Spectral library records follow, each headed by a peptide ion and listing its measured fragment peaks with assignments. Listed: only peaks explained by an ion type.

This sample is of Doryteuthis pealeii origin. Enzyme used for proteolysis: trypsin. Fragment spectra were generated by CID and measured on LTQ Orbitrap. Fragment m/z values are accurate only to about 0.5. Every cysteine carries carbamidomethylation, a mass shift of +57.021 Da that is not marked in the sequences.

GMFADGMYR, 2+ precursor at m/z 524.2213
161.0 4 a2
175.2 3 y1
189.1 11 b2
336.1 11 b3
338.2 17 y2
407.2 17 b4
430.2 76 y7^2
469.3 3 y3
515.1 100 p-H2O^2
641.3 53 y5
692.3 5 b7-H2O
710.3 13 b7
712.3 48 y6
841.3 3 y7-H2O
855.3 2 b8-H2O
859.4 94 y7
860.4 4 y7 13C
Confidence: 0.98